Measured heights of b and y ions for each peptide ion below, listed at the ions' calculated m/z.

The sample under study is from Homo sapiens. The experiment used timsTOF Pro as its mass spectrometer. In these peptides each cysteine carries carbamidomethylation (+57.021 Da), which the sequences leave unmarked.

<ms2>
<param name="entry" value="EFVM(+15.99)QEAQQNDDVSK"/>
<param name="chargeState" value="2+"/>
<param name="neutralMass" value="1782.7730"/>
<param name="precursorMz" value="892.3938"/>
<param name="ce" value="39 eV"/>
<mz_array>1261.566 1133.507 1004.464 933.427 851.360 805.369 780.323 677.310 651.281 563.267 523.222 448.240 376.187 333.213 234.145</mz_array>
<intensity_array>13 39 73 60 84 65 29 71 75 100 64 51 60 51 78</intensity_array>
<ion>"y11+" "y10+" "y9+" "y8+" "b7+" "y7+" "b6+" "y6+" "b5+" "y5+" "b4+" "y4+" "b3+" "y3+" "y2+"</ion>
</ms2>

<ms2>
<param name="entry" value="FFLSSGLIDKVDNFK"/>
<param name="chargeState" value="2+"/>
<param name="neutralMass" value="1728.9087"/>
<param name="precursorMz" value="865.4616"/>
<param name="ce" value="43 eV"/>
<mz_array>1436.742 1435.779 1322.699 1322.695 1235.663 1207.672 1148.631 1108.604 1091.609 980.509 978.525 865.482 865.441 752.398 750.414 639.314 622.320 523.251 495.260 408.228 408.224 295.144 294.181</mz_array>
<intensity_array>50 6 20 35 30 23 12 13 47 11 27 16 33 23 92 36 44 51 60 80 34 100 22</intensity_array>
<ion>"b13+" "y13+" "b12+" "y12+" "y11+" "b11+" "y10+" "b10+" "y9+" "b9+" "y8+" "b8+" "y7+" "b7+" "y6+" "b6+" "y5+" "y4+" "b4+" "b3+" "y3+" "b2+" "y2+"</ion>
</ms2>

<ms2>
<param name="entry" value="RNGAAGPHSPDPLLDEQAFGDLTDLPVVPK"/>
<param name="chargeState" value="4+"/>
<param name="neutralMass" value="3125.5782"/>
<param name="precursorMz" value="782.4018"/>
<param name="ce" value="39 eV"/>
<mz_array>1300.715 1270.629 1153.646 1096.625 981.598 868.514 767.466 652.439 579.276 539.355 527.268 381.194 343.234 244.166</mz_array>
<intensity_array>23 10 58 11 100 30 71 54 37 51 57 90 79 69</intensity_array>
<ion>"y12+" "b13+" "y11+" "y10+" "y9+" "y8+" "y7+" "y6+" "b12++" "y5+" "b6+" "b8++" "y3+" "y2+"</ion>
</ms2>

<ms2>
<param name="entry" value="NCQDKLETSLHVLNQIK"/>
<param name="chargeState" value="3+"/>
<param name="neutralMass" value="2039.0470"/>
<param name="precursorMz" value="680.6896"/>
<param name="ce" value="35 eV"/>
<mz_array>1425.679 1394.800 1189.552 1152.674 1076.468 1051.626 989.436 964.594 963.509 947.478 890.936 888.388 883.494 851.510 826.907 819.465 769.885 761.951 759.345 714.451 713.343 697.904 663.809 646.261 641.362 615.382 576.840 538.737 526.317 518.166 502.298 495.221 482.801 444.698 426.259 403.139 388.255 275.081 260.197</mz_array>
<intensity_array>10 25 15 18 18 25 26 9 25 8 29 10 27 48 33 26 15 21 37 54 24 35 100 22 25 46 21 26 25 31 15 28 28 21 73 10 24 30 15</intensity_array>
<ion>"b12+" "y12+" "b10+" "y10+" "b9+" "y9+" "b8+" "y8+" "y16++" "b16++" "b15++" "b7+" "y15++" "y7+" "b14++" "y14++" "b13++" "y13++" "b6+" "y6+" "b12++" "y12++" "b11++" "b5+" "y11++" "y5+" "y10++" "b9++" "y9++" "b4+" "y4+" "b8++" "y8++" "b7++" "y7++" "b3+" "y3+" "b2+" "y2+"</ion>
</ms2>

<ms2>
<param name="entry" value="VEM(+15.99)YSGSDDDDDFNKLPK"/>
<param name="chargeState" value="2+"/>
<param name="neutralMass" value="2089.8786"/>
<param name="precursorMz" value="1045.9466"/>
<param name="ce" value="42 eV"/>
<mz_array>1465.644 1408.623 1230.410 1206.564 1115.383 1091.537 885.329 861.483 746.456 683.271 626.249 485.345 376.154 357.250</mz_array>
<intensity_array>49 43 51 100 52 51 77 26 12 45 60 30 69 57</intensity_array>
<ion>"y13+" "y12+" "b11+" "y10+" "b10+" "y9+" "b8+" "y7+" "y6+" "b6+" "b5+" "y4+" "b3+" "y3+"</ion>
</ms2>

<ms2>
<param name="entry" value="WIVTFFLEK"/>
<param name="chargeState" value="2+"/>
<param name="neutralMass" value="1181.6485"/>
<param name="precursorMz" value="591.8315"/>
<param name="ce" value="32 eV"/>
<mz_array>996.576 883.492 794.424 784.424 536.308 399.239 389.239</mz_array>
<intensity_array>14 81 60 100 70 74 90</intensity_array>
<ion>"y8+" "y7+" "b6+" "y6+" "y4+" "b3+" "y3+"</ion>
</ms2>

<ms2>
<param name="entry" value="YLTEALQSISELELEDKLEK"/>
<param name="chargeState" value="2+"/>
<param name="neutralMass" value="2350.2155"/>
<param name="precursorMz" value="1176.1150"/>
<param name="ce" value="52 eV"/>
<mz_array>1348.699 1332.689 1245.657 1235.615 1019.541 1003.531 906.457 874.488 819.425 761.404 691.366 632.361 578.282 517.334 507.245 389.239 378.202 277.155</mz_array>
<intensity_array>59 38 79 14 34 75 17 32 37 82 79 77 32 100 90 75 39 73</intensity_array>
<ion>"b12+" "y11+" "y10+" "b11+" "b9+" "y8+" "b8+" "y7+" "b7+" "y6+" "b6+" "y5+" "b5+" "y4+" "b4+" "y3+" "b3+" "b2+"</ion>
</ms2>

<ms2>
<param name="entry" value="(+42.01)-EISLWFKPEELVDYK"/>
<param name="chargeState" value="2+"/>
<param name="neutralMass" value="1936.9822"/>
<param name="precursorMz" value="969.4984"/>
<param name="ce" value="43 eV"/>
<mz_array>1628.821 1453.736 1414.725 1301.641 1267.657 1120.589 992.494 895.441 818.408 766.398 671.340 637.356 524.271 485.261 425.203 372.177 310.176</mz_array>
<intensity_array>16 7 15 18 32 32 37 36 25 20 33 48 31 96 100 42 50</intensity_array>
<ion>"b13+" "y11+" "b11+" "b10+" "y10+" "y9+" "y8+" "y7+" "b6+" "y6+" "b5+" "y5+" "y4+" "b4+" "y3+" "b3+" "y2+"</ion>
</ms2>